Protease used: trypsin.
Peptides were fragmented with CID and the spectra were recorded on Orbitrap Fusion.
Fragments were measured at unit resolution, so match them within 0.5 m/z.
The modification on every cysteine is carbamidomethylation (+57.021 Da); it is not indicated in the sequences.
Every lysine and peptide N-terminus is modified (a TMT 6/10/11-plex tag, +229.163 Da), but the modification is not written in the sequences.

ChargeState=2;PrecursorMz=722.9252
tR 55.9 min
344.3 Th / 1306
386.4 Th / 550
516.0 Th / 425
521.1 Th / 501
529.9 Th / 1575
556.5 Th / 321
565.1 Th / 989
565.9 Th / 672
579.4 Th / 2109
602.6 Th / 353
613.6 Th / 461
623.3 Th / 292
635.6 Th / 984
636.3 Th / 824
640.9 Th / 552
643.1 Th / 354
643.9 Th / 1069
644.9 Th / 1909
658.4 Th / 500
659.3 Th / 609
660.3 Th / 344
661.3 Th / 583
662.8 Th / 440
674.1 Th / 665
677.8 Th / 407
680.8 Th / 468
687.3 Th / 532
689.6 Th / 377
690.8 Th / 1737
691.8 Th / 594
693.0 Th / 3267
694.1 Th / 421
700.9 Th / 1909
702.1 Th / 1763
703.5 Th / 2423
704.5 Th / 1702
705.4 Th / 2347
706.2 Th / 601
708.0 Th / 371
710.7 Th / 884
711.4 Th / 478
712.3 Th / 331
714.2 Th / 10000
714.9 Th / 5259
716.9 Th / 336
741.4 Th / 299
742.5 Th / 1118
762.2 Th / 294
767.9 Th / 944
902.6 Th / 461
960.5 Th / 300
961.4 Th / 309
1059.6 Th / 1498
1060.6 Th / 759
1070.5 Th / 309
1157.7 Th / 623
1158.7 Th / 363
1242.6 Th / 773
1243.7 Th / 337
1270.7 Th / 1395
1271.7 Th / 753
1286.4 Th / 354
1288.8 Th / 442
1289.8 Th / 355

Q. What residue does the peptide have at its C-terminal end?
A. That is arginine (R).

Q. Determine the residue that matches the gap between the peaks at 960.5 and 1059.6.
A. A difference of 99.1 is observed; it matches valine (V), residue mass 99.1.

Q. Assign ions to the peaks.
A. 703.5 is y6+ | 960.5 is y8+ +QE | 1059.6 is y9+ +V | 386.4 is b1+ +R | 613.6 is b3+ +VQ | 742.5 is b4+ +E | 529.9 is b7++ +STQ | 1157.7 is b8+ +V | 579.4 is b8++ | 1270.7 is b9+ +L | 714.2 is parent-H2O++ | 714.9 is parent-NH3++ | 1060.6 is y9+ iso1 | 1158.7 is b8+ iso1 | 1271.7 is b9+ iso1

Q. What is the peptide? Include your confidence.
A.
#1 RVQESTQVLR [probable, 95%]